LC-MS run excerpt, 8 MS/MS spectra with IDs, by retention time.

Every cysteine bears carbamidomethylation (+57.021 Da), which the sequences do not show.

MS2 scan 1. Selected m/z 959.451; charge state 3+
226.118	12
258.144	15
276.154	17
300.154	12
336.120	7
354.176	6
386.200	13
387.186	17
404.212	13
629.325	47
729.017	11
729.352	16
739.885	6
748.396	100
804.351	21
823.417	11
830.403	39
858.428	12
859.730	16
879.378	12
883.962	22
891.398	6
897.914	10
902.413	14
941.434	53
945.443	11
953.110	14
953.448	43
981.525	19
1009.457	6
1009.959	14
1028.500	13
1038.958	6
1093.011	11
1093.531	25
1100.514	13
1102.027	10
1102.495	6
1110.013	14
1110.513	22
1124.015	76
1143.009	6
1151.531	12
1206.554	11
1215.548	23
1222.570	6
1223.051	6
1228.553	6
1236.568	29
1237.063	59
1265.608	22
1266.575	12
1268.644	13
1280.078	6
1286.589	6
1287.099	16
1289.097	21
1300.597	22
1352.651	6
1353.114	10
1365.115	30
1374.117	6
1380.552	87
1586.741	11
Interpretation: GIEFEDESSDRDARPALETQPQQEK selected as M+1
Match confidence: high
Close rivals: n/a
Modifications: none | Calculated monoisotopic mass: 2874.3268 Da | Backbone bonds with an ion: 12 of 24 | Taxon: Homo sapiens | Measured neutral mass: 2875.331 Da (M+1 peak)
Peak annotations: internal QP = 226.12 | y2-H2O+ = 258.14 | y2+ = 276.15 | b3+ = 300.15 | internal QPQ = 354.18 | y3-H2O+ = 386.20 | y3-NH3+ = 387.19 | y3+ = 404.21 | y5+ = 629.33 | y13-NH3++ = 739.89 | y13++ = 748.40 | b14++ = 804.35 | y7+ = 858.43 | b16-H2O++ = 879.38 | y15++ = 883.96 | y23+++ = 902.41 | p-H2O+++ = 953.11 | p-NH3+++ = 953.45 | b18++ = 1009.46 | b18++ M+1 = 1009.96 | y18++ = 1028.50 | y19++ = 1093.01 | b20++ = 1124.02 | y21-NH3++ = 1206.55 | b22++ = 1236.57 | b22++ M+1 = 1237.06 | y11+ = 1268.64 | y22-NH3++ = 1280.08 | b23++ = 1300.60 | y23++ = 1353.11 | b24++ = 1365.12 | b12+ = 1380.55

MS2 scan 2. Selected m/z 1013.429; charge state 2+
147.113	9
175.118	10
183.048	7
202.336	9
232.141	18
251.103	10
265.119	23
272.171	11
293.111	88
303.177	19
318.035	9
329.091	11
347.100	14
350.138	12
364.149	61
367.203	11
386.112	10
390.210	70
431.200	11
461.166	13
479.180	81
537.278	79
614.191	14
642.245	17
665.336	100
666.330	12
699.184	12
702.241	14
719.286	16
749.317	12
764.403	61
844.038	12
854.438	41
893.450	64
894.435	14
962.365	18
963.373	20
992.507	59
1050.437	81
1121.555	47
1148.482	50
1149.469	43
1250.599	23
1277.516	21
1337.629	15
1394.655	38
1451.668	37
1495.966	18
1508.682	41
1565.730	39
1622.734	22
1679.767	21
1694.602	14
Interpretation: EGCGGGGGGSEEVEVQFSAGR
Match confidence: very high
Close rivals: n/a
Modifications: only the fixed ones | Calculated monoisotopic mass: 2024.8494 Da | Backbone bonds with an ion: 18 of 20 | Taxon: Homo sapiens | Measured neutral mass: 2024.843 Da
Peak annotations: y1+ = 175.12 | y2+ = 232.14 | y3+ = 303.18 | b3-H2O+ = 329.09 | b3+ = 347.10 | b4-H2O+ = 386.11 | y4+ = 390.21 | y5+ = 537.28 | b8-H2O+ = 614.19 | y6+ = 665.34 | y7+ = 764.40 | y8+ = 893.45 | y9+ = 992.51 | y10+ = 1121.56 | y11+ = 1250.60 | y12+ = 1337.63 | y13+ = 1394.66 | y14+ = 1451.67 | y15+ = 1508.68 | y16+ = 1565.73 | y17+ = 1622.73 | y18+ = 1679.77

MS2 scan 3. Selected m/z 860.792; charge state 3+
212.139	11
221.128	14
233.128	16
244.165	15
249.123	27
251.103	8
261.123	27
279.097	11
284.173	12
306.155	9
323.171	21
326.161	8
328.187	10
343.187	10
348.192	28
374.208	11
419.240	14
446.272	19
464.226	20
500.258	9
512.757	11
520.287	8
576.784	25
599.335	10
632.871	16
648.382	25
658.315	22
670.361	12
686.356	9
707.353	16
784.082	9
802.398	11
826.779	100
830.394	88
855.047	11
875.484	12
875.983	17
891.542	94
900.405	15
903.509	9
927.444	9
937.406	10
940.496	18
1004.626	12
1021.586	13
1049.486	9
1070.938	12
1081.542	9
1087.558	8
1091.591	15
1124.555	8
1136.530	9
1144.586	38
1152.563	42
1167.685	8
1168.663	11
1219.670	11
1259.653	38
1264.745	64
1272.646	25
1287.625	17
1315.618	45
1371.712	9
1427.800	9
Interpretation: WRPNFEPPQYPYIPAHITKPK selected as M+1
Match confidence: high
Close rivals: n/a
Modifications: none | Calculated monoisotopic mass: 2578.3485 Da | Backbone bonds with an ion: 10 of 20 | Taxon: Homo sapiens | Measured neutral mass: 2579.354 Da (M+1 peak)
Peak annotations: internal YP-CO = 233.13 | y2+ = 244.17 | internal YP = 261.12 | internal PAH = 306.16 | internal PPQ = 323.17 | b2-NH3+ = 326.16 | b2+ = 343.19 | internal PYI = 374.21 | internal IPAH = 419.24 | y8++ = 446.27 | b7++ = 464.23 | b8++ = 512.76 | internal PAHIT = 520.29 | b9++ = 576.78 | y11++ = 632.87 | internal PAHITK = 648.38 | b10++ = 658.32 | a6+ = 802.40 | b6+ = 830.39 | y15++ = 875.48 | y15++ M+1 = 875.98 | y8+ = 891.54 | b7+ = 927.44 | y9+ = 1004.63 | a9+ = 1124.56 | b9+ = 1152.56 | y10+ = 1167.69 | y11+ = 1264.75 | a10+ = 1287.63 | b10+ = 1315.62 | y12+ = 1427.80

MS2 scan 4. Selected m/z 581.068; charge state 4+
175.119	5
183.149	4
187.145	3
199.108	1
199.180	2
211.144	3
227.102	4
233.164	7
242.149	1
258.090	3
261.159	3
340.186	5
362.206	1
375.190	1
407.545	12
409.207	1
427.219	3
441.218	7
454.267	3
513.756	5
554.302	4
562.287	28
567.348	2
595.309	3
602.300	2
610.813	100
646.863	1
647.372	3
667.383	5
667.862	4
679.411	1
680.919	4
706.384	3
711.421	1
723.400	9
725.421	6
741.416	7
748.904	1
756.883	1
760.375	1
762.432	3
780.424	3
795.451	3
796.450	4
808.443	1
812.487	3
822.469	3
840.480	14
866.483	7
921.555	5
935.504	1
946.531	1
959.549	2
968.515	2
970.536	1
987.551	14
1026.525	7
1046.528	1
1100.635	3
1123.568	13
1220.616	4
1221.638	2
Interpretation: KVPELSSVFLPPCAQLLHER selected as M+1
Match confidence: high
Close rivals: n/a
Modifications: only the fixed ones | Calculated monoisotopic mass: 2319.2409 Da | Backbone bonds with an ion: 14 of 19 | Taxon: Homo sapiens | Measured neutral mass: 2320.243 Da (M+1 peak)
Peak annotations: y1+ = 175.12 | internal PE-CO = 199.11 | b2-NH3+ = 211.14 | internal PE = 227.10 | internal FL-CO = 233.16 | internal QL = 242.15 | internal PC = 258.09 | internal FL = 261.16 | internal PEL = 340.19 | b7-H2O++ = 362.21 | y9+++ = 375.19 | y10+++ = 407.55 | internal PELS = 427.22 | y3+ = 441.22 | b4+ = 454.27 | y8++ = 513.76 | y4+ = 554.30 | y9++ = 562.29 | b5+ = 567.35 | y10-NH3++ = 602.30 | y10++ = 610.81 | y5+ = 667.38 | b7-H2O+ = 723.40 | b7+ = 741.42 | y6+ = 795.45 | y6+ M+1 = 796.45 | a8+ = 812.49 | b8-H2O+ = 822.47 | b8+ = 840.48 | y7+ = 866.48 | a9+ = 959.55 | b9-NH3+ = 970.54 | b9+ = 987.55 | y8+ = 1026.53 | b10+ = 1100.64 | y9+ = 1123.57 | y10+ = 1220.62

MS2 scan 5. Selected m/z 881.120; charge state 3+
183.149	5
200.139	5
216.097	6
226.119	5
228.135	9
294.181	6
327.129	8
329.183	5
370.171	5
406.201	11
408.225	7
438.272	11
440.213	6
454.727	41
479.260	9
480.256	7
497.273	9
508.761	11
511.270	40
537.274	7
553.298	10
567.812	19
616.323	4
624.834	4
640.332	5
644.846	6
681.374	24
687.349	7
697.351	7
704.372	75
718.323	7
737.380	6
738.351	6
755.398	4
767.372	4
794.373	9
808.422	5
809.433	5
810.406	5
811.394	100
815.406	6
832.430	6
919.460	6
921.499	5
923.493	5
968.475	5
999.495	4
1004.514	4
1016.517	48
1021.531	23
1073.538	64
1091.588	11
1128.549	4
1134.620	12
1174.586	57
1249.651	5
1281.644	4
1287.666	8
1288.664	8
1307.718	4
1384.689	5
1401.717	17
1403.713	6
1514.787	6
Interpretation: [Acetyl]-M[Oxidation]ENILSGNPLLNLTGPSQPQANFK
Match confidence: high
Close rivals: n/a
Modifications: acetylation on the N-terminus and oxidation on M1 | Calculated monoisotopic mass: 2640.3218 Da | Backbone bonds with an ion: 12 of 23 | Taxon: Homo sapiens | Measured neutral mass: 2640.338 Da
Peak annotations: internal NI-CO = 200.14 | internal SQ = 216.10 | internal QP = 226.12 | internal NI = 228.14 | y2+ = 294.18 | internal NLT = 329.18 | internal GPSQ = 370.17 | y3+ = 408.23 | internal NPLL = 438.27 | y4+ = 479.26 | y9++ = 508.76 | y10++ = 537.27 | y6-NH3+ = 687.35 | y6+ = 704.37 | y7-NH3+ = 815.41 | y7+ = 832.43 | y8+ = 919.46 | y9-NH3+ = 999.50 | y9+ = 1016.52 | y10+ = 1073.54 | y11+ = 1174.59 | y12+ = 1287.67 | y12+ M+1 = 1288.66 | y13-NH3+ = 1384.69 | y13+ = 1401.72 | y14+ = 1514.79

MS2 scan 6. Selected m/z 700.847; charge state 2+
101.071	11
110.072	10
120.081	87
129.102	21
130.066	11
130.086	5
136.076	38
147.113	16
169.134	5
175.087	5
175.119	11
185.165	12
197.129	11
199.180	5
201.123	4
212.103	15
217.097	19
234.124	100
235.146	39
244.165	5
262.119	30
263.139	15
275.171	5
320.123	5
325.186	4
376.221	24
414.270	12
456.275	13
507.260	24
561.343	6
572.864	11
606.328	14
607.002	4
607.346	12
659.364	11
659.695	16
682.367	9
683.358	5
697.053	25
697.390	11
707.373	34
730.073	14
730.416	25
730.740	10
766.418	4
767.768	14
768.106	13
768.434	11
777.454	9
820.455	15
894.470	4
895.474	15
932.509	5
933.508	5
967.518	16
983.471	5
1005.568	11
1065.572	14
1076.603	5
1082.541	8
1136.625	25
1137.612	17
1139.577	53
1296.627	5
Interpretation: NFGDFLTVMTQK
Match confidence: very high
Close rivals: n/a
Modifications: none | Calculated monoisotopic mass: 1399.6806 Da | Backbone bonds with an ion: 10 of 11 | Taxon: Homo sapiens | Measured neutral mass: 1399.679 Da
Peak annotations: immonium Q = 101.07 | immonium F = 120.08 | y1-H2O+ = 129.10 | y1-NH3+ = 130.09 | y1+ = 147.11 | internal TV = 201.12 | a2+ = 234.12 | b2+ = 262.12 | y2+ = 275.17 | internal FGD = 320.12 | y3+ = 376.22 | y4+ = 507.26 | y5+ = 606.33 | y6+ = 707.37 | y7+ = 820.46 | y8+ = 967.52 | y9+ = 1082.54 | y10+ = 1139.58

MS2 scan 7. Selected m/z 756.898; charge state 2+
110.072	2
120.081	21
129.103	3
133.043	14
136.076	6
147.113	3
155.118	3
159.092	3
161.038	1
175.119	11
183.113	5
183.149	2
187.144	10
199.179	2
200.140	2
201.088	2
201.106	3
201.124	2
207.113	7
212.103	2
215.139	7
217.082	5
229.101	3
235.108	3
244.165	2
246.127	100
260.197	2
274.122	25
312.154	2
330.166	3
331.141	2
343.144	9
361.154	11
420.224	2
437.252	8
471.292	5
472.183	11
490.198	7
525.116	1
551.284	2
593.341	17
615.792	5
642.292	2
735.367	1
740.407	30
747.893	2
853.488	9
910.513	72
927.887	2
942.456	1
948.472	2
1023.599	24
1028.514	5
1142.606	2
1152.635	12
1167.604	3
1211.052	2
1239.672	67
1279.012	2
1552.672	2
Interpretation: CISELGIFGVYVR
Match confidence: very high
Close rivals: n/a
Modifications: only the fixed ones | Calculated monoisotopic mass: 1511.7806 Da | Backbone bonds with an ion: 9 of 12 | Taxon: Homo sapiens | Measured neutral mass: 1511.781 Da
Peak annotations: immonium F = 120.08 | a1+ = 133.04 | immonium Y = 136.08 | y1+ = 175.12 | internal IS-H2O = 183.11 | internal IS = 201.12 | internal SE = 217.08 | a2+ = 246.13 | b2+ = 274.12 | internal ISE-H2O = 312.15 | internal ISE = 330.17 | b3-H2O+ = 343.14 | b3+ = 361.15 | y3-NH3+ = 420.22 | y3+ = 437.25 | b4-H2O+ = 472.18 | b4+ = 490.20 | y5+ = 593.34 | b6-H2O+ = 642.29 | y6+ = 740.41 | p-H2O++ = 747.89 | y7+ = 853.49 | y8+ = 910.51 | y9+ = 1023.60 | y10+ = 1152.64 | y11+ = 1239.67

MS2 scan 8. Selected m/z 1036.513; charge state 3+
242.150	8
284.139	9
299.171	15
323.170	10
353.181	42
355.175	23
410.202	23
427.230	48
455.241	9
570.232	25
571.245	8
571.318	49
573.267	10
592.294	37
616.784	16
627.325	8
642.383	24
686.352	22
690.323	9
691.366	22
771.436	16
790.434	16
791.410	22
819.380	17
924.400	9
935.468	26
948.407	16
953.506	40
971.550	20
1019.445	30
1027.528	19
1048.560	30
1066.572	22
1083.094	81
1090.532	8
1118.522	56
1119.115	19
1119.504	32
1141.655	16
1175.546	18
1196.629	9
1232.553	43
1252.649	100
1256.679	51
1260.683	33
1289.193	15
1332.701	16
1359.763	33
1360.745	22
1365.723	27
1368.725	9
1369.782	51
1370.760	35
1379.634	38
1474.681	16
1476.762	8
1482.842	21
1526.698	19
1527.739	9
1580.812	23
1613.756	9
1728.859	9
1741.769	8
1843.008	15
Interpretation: YRQENQEAVGGFFSQIGELYVVHHLW selected as M+1
Match confidence: high
Close rivals: n/a
Modifications: none | Calculated monoisotopic mass: 3105.5097 Da | Backbone bonds with an ion: 17 of 25 | Taxon: Homo sapiens | Measured neutral mass: 3106.517 Da (M+1 peak)
Peak annotations: internal QIG = 299.17 | y3+ = 455.24 | y4+ = 592.29 | b11++ = 616.78 | b12++ = 690.32 | y5+ = 691.37 | y6+ = 790.43 | b6+ = 819.38 | b7+ = 948.41 | y7+ = 953.51 | b8+ = 1019.45 | y8+ = 1066.57 | b9+ = 1118.52 | b10+ = 1175.55 | b11+ = 1232.55 | y10+ = 1252.65 | y11+ = 1365.72 | b12+ = 1379.63 | y12-NH3+ = 1476.76 | b13+ = 1526.70 | y13+ = 1580.81 | b14+ = 1613.76 | b15+ = 1741.77

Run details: Organism(s): Homo sapiens. The sample: run type: fraction series; strain: Hep3B; material: cells; health: hepatocellular carcinoma; method: Q Exactive, data-dependent LC-MS/MS; fraction: fraction 17. The fragmentation method was HCD.